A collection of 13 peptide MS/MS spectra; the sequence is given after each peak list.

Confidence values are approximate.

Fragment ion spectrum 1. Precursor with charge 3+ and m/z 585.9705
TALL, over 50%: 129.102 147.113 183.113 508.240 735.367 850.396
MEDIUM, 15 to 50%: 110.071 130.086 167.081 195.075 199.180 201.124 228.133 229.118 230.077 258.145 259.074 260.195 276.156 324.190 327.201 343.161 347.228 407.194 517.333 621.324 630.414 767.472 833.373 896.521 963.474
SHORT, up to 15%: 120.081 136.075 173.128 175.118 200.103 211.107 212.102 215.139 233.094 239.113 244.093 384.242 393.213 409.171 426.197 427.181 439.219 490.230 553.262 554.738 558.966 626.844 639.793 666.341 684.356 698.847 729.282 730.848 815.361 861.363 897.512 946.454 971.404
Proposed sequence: QM[+15.9949]LDNELEHLGISLK
Certainty: 99%
Mods: oxidation on M2
Peak assignments: [(110.071, "immonium H"), (129.102, "y(1)-H2O"), (130.086, "y(1)-NH3"), (147.113, "y(1)"), (212.102, "b(2)-CH4SO"), (258.145, "int(GIS)"), (259.074, "b(2)-NH3"), (260.195, "y(2)"), (343.161, "int(LDN)"), (347.228, "y(3)"), (384.242, "y(7)^2"), (517.333, "y(5)"), (554.738, "b(9)-H2O^2"), (626.844, "y(11)^2"), (630.414, "y(6)"), (639.793, "b(11)-H2O^2"), (684.356, "y(12)^2"), (729.282, "b(6)-H2O"), (767.472, "y(7)"), (896.521, "y(8)"), (971.404, "b(8)-H2O")]

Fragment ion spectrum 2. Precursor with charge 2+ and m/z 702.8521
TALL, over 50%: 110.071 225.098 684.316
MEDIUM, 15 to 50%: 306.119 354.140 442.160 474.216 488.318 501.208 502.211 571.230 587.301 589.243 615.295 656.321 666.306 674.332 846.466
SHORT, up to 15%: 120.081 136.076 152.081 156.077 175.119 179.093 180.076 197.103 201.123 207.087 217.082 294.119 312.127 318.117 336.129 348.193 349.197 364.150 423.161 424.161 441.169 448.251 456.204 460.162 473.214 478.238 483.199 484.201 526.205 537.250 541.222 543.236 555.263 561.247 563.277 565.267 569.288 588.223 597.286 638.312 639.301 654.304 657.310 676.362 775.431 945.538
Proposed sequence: [+42.0106]-SDNTVAVLDSVSR
Certainty: 90%
Mods: acetylation on the N-terminus
Peak assignments: [(175.119, "y(1)"), (217.082, "a(2)"), (442.160, "b(4)-H2O"), (448.251, "y(4)"), (460.162, "b(4)"), (541.222, "b(5)-H2O"), (563.277, "y(5)"), (676.362, "y(6)"), (775.431, "y(7)"), (846.466, "y(8)"), (945.538, "y(9)")]

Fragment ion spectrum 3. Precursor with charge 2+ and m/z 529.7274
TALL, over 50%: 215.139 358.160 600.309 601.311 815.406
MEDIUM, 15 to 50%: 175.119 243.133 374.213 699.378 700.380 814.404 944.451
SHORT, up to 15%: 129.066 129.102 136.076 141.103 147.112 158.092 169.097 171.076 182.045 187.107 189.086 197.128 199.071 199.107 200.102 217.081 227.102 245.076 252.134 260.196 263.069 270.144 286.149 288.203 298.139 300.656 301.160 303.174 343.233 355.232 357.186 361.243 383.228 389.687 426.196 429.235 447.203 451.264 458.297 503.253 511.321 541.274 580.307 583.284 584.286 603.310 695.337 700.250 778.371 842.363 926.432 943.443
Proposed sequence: TDM[+15.9949]DEYIR
Certainty: 90%
Mods: oxidation on M3
Peak assignments: [(136.076, "immonium Y"), (158.092, "y(1)-NH3"), (175.119, "y(1)"), (189.086, "a(2)"), (199.071, "b(2)-H2O"), (217.081, "b(2)"), (288.203, "y(2)"), (451.264, "y(3)"), (580.307, "y(4)"), (695.337, "y(5)"), (778.371, "y(6)-CH4SO"), (842.363, "y(6)")]

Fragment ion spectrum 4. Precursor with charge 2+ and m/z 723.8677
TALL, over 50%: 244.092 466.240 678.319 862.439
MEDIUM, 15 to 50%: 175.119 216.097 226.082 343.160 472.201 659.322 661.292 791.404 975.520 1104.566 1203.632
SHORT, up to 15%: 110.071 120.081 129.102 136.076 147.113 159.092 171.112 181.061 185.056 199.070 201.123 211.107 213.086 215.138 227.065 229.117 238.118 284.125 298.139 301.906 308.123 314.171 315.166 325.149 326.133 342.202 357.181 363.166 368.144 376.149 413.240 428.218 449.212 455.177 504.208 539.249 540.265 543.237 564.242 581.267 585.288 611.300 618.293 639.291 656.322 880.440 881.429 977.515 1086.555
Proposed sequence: NEVEIAIPDYQR
Certainty: 99%
Mods: none
Peak assignments: [(136.076, "immonium Y"), (175.119, "y(1)"), (201.123, "int(EV-CO)"), (211.107, "int(EV-H2O)"), (213.086, "int(PD)"), (216.097, "a(2)"), (226.082, "b(2)-H2O"), (227.065, "b(2)-NH3"), (229.117, "int(EV)"), (244.092, "b(2)"), (314.171, "int(EIA)"), (315.166, "a(3)"), (325.149, "b(3)-H2O"), (326.133, "b(3)-NH3"), (342.202, "int(VEI)"), (343.160, "b(3)"), (376.149, "int(PDY)"), (413.240, "int(VEIA)"), (449.212, "y(3)-NH3"), (455.177, "b(4)-NH3"), (466.240, "y(3)"), (472.201, "b(4)"), (504.208, "int(PDYQ)"), (564.242, "y(4)-NH3"), (581.267, "y(4)"), (585.288, "b(5)"), (639.291, "b(6)-NH3"), (656.322, "b(6)"), (661.292, "y(5)-NH3"), (678.319, "y(5)"), (791.404, "y(6)"), (862.439, "y(7)"), (975.520, "y(8)"), (1086.555, "y(9)-H2O"), (1104.566, "y(9)"), (1203.632, "y(10)")]

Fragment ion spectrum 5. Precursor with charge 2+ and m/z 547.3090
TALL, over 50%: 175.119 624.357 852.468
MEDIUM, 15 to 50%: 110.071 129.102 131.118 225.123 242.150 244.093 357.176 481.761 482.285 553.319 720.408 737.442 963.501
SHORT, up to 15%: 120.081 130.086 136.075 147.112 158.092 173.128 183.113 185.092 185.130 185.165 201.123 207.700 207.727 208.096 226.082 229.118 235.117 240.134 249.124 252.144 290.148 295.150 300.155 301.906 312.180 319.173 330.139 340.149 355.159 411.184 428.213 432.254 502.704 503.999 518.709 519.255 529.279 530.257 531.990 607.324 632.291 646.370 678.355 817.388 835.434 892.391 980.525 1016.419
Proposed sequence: IQDLAAGIHR
Certainty: 99%
Mods: none
Peak assignments: [(110.071, "immonium H"), (158.092, "y(1)-NH3"), (175.119, "y(1)"), (185.130, "int(LA)"), (201.123, "int(DL-CO)"), (225.123, "b(2)-NH3"), (229.118, "int(DL)"), (242.150, "b(2)"), (244.093, "int(QD)"), (295.150, "y(2)-NH3"), (300.155, "int(DLA)"), (312.180, "y(2)"), (340.149, "b(3)-NH3"), (357.176, "b(3)"), (428.213, "int(QDLA)"), (481.761, "y(9)-H2O^2"), (482.285, "y(4)"), (553.319, "y(5)"), (607.324, "y(6)-NH3"), (624.357, "y(6)"), (720.408, "y(7)-NH3"), (737.442, "y(7)"), (835.434, "y(8)-NH3"), (852.468, "y(8)"), (963.501, "y(9)-NH3"), (980.525, "y(9)")]

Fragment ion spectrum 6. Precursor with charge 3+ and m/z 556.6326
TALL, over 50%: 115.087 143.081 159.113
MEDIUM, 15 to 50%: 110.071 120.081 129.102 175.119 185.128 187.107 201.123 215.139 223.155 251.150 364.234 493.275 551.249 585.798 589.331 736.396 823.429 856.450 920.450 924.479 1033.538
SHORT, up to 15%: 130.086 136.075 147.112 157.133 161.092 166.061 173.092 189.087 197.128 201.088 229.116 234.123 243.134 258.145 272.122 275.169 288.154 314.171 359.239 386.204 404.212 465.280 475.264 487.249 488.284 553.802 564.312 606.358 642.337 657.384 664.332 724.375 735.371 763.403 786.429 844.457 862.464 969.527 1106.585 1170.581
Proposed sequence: AAEIIHIGQAIM[+15.9949]EQK
Certainty: 99%
Mods: oxidation on M12
Peak assignments: [(110.071, "immonium H"), (115.087, "a(2)"), (129.102, "y(1)-H2O"), (130.086, "y(1)-NH3"), (143.081, "b(2)"), (147.112, "y(1)"), (258.145, "y(2)-NH3"), (272.122, "b(3)"), (275.169, "y(2)"), (314.171, "int(AEI)"), (364.234, "int(IIH)"), (386.204, "y(3)-H2O"), (404.212, "y(3)"), (487.249, "y(4)-CH4SO"), (493.275, "int(EIIH)"), (551.249, "y(4)"), (553.802, "y(10)-CH4SO^2"), (585.798, "y(10)^2"), (642.337, "y(11)^2"), (664.332, "y(5)"), (735.371, "y(6)"), (763.403, "y(13)^2"), (856.450, "y(8)-CH4SO"), (920.450, "y(8)"), (969.527, "y(9)-CH4SO"), (1033.538, "y(9)"), (1106.585, "y(10)-CH4SO"), (1170.581, "y(10)")]

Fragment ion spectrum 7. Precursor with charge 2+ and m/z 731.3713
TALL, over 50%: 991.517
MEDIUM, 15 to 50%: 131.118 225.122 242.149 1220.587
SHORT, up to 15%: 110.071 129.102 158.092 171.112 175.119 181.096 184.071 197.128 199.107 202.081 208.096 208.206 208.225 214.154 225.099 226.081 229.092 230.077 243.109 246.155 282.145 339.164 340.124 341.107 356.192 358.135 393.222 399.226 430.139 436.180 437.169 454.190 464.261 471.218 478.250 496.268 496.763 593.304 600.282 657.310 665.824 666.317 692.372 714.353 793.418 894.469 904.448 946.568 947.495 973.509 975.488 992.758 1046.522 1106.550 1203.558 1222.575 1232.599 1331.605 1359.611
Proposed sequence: LQNDPTTVEAFAR
Certainty: 99%
Mods: none
Peak assignments: [(158.092, "y(1)-NH3"), (171.112, "int(PT-CO)"), (175.119, "y(1)"), (181.096, "int(PT-H2O)"), (199.107, "int(PT)"), (202.081, "int(ND-CO)"), (214.154, "a(2)"), (225.122, "b(2)-NH3"), (230.077, "int(ND)"), (242.149, "b(2)"), (243.109, "int(QN)"), (246.155, "y(2)"), (339.164, "b(3)-NH3"), (356.192, "b(3)"), (358.135, "int(QND)"), (393.222, "y(3)"), (399.226, "int(PTTV)"), (454.190, "b(4)-NH3"), (464.261, "y(4)"), (471.218, "b(4)"), (496.268, "y(9)^2"), (593.304, "y(5)"), (665.824, "y(12)-H2O^2"), (666.317, "y(12)-NH3^2"), (692.372, "y(6)"), (793.418, "y(7)"), (894.469, "y(8)"), (973.509, "y(9)-H2O"), (991.517, "y(9)"), (1106.550, "y(10)"), (1203.558, "y(11)-NH3"), (1220.587, "y(11)")]

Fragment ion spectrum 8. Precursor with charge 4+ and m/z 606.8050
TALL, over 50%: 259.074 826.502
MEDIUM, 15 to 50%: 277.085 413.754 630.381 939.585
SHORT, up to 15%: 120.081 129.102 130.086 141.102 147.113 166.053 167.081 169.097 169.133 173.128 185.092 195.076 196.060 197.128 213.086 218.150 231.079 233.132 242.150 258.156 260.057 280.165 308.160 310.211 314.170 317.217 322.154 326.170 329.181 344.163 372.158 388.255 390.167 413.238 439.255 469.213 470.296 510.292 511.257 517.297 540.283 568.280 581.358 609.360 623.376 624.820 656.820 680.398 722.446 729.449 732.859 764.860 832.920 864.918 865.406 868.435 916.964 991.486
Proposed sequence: QSLQAPATVTDWRPWLHDM[+15.9949]R
Certainty: 90%
Mods: oxidation on M19
Peak assignments: [(258.156, "y(2)-CH4SO"), (322.154, "y(2)"), (329.181, "b(3)"), (344.163, "y(5)^2"), (511.257, "b(5)-NH3"), (624.820, "y(9)-CH4SO^2"), (656.820, "y(9)^2"), (732.859, "y(11)-CH4SO^2"), (764.860, "y(11)^2"), (832.920, "y(13)-CH4SO^2"), (864.918, "y(13)^2"), (916.964, "b(16)-H2O^2")]

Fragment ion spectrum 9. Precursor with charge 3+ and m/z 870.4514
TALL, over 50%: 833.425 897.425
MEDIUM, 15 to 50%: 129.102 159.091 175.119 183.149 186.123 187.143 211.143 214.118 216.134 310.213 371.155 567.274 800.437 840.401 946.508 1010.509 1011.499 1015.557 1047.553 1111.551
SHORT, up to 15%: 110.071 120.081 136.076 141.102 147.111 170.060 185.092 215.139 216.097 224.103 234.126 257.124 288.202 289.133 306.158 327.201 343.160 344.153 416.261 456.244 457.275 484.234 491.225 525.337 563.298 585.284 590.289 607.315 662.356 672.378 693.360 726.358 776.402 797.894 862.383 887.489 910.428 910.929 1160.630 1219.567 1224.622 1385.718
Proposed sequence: SKPIVFSGAQPSGELTIGNYM[+15.9949]GALR
Certainty: 99%
Mods: oxidation on M21
Peak assignments: [(120.081, "immonium F"), (136.076, "immonium Y"), (175.119, "y(1)"), (183.149, "int(PI-CO)"), (185.092, "int(PS)"), (187.143, "int(LT-CO)"), (211.143, "int(PI)"), (215.139, "int(LT)"), (216.097, "int(SGA)"), (216.134, "b(2)"), (257.124, "int(GAQ)"), (288.202, "y(2)"), (310.213, "int(PIV)"), (344.153, "int(SGAQ)"), (371.155, "int(PSGE)"), (416.261, "y(4)"), (525.337, "b(5)"), (563.298, "y(5)"), (585.284, "int(PSGELT)"), (662.356, "y(6)-CH4SO"), (693.360, "b(14)^2"), (726.358, "y(6)"), (776.402, "y(7)-CH4SO"), (797.894, "y(15)^2"), (833.425, "y(8)-CH4SO"), (840.401, "y(7)"), (887.489, "b(9)"), (897.425, "y(8)"), (946.508, "y(9)-CH4SO"), (1010.509, "y(9)"), (1015.557, "b(10)"), (1047.553, "y(10)-CH4SO"), (1111.551, "y(10)"), (1224.622, "y(11)"), (1385.718, "b(14)")]

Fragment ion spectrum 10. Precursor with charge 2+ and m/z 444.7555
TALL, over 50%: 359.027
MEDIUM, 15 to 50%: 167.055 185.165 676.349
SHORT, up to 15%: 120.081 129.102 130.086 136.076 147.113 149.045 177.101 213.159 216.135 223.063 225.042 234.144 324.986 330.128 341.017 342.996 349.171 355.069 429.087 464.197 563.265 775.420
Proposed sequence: LVLVDDSK
Certainty: 99%
Mods: none
Peak assignments: [(129.102, "y(1)-H2O"), (130.086, "y(1)-NH3"), (147.113, "y(1)"), (185.165, "a(2)"), (213.159, "b(2)"), (216.135, "y(2)-H2O"), (234.144, "y(2)"), (330.128, "int(VDD)"), (349.171, "y(3)"), (464.197, "y(4)"), (563.265, "y(5)"), (676.349, "y(6)"), (775.420, "y(7)")]

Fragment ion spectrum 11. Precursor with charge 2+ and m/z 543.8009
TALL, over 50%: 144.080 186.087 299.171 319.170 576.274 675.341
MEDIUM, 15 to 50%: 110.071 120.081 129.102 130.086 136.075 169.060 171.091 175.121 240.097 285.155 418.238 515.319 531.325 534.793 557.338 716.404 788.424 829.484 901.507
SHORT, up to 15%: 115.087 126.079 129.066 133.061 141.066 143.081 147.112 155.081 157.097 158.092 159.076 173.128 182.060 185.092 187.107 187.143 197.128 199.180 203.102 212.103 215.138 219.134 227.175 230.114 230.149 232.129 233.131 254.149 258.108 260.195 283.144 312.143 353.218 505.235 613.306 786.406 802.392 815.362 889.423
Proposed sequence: GQLLVAADGSR
Certainty: 99%
Mods: none
Peak assignments: [(115.087, "int(AA-CO)"), (143.081, "int(AA)"), (158.092, "a(2)"), (169.060, "b(2)-NH3"), (175.121, "y(1)"), (186.087, "b(2)"), (199.180, "int(LL-CO)"), (227.175, "int(LL)"), (258.108, "int(AAD)"), (299.171, "b(3)"), (319.170, "y(3)"), (505.235, "y(5)"), (534.793, "parent-H2O^2"), (576.274, "y(6)"), (675.341, "y(7)"), (788.424, "y(8)"), (901.507, "y(9)")]

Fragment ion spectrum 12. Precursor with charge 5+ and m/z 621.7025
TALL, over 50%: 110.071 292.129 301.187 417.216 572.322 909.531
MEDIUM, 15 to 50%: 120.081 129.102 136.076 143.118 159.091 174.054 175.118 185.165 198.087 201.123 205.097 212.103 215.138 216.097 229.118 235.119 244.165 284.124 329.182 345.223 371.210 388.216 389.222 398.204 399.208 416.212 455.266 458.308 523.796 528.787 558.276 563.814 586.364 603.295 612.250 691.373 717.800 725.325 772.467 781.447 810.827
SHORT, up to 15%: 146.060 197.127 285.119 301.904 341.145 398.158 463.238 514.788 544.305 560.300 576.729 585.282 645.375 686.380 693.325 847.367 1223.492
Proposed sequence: FDHGTM[+15.9949]FYHAPNEGLIDPHHSVQIGIR
Certainty: 99%
Mods: oxidation on M6
Peak assignments: [(110.071, "immonium H"), (120.081, "immonium F"), (136.076, "immonium Y"), (175.118, "y(1)"), (341.145, "int(PNE)"), (345.223, "y(3)"), (455.266, "y(8)^2"), (458.308, "y(4)"), (514.788, "y(9)-H2O^2"), (523.796, "y(9)^2"), (558.276, "int(PHHSV)"), (563.814, "y(10)-NH3^2"), (572.322, "y(10)^2"), (576.729, "b(9)^2"), (586.364, "y(5)"), (612.250, "b(10)^2"), (686.380, "y(12)^2"), (717.800, "b(12)^2"), (772.467, "y(7)"), (810.827, "b(14)^2"), (909.531, "y(8)"), (1223.492, "b(10)")]

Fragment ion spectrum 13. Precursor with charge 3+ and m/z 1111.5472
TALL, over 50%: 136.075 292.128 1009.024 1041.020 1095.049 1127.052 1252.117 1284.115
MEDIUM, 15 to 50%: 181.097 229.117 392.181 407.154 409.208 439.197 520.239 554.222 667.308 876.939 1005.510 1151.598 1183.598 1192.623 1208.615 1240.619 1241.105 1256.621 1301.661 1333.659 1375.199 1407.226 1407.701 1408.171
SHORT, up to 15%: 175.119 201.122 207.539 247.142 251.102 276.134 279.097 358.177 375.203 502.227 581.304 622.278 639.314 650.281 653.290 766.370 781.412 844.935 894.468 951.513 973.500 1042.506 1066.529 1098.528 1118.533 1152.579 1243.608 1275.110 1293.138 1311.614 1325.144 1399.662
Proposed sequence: LDYQFVSNIGDAGTVGARPDNTM[+15.9949]LSLGVSYR
Certainty: 99%
Mods: oxidation on M23
Peak assignments: [(136.075, "immonium Y"), (175.119, "y(1)"), (201.122, "a(2)"), (229.117, "b(2)"), (247.142, "int(FV)"), (251.102, "int(SY)"), (276.134, "int(QF)"), (279.097, "int(DY)"), (292.128, "int(YQ)"), (375.203, "int(QFV)"), (392.181, "b(3)"), (407.154, "int(DYQ)"), (439.197, "int(YQF)"), (502.227, "b(4)-H2O"), (520.239, "b(4)"), (554.222, "int(DYQF)"), (581.304, "y(5)"), (639.314, "a(5)"), (650.281, "b(5)-NH3"), (667.308, "b(5)"), (766.370, "b(6)"), (781.412, "y(7)"), (844.935, "y(16)-CH4SO^2"), (876.939, "y(16)^2"), (973.500, "y(19)-CH4SO^2"), (1005.510, "y(19)^2"), (1009.024, "y(20)-CH4SO^2"), (1041.020, "y(20)^2"), (1095.049, "y(22)-CH4SO^2"), (1098.528, "y(21)^2"), (1118.533, "y(22)-NH3^2"), (1127.052, "y(22)^2"), (1151.598, "y(23)-CH4SO^2"), (1183.598, "y(23)^2"), (1192.623, "y(11)-CH4SO"), (1208.615, "y(24)-CH4SO^2"), (1240.619, "y(24)^2"), (1256.621, "y(11)"), (1275.110, "y(25)-H2O^2"), (1284.115, "y(25)^2"), (1301.661, "y(26)-CH4SO^2"), (1311.614, "b(25)-NH3^2"), (1325.144, "y(26)-NH3^2"), (1333.659, "y(26)^2"), (1375.199, "y(27)-CH4SO^2"), (1407.226, "y(27)^2")]

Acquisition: Proteins were digested with trypsin. Instrument and fragmentation method: Q Exactive, HCD.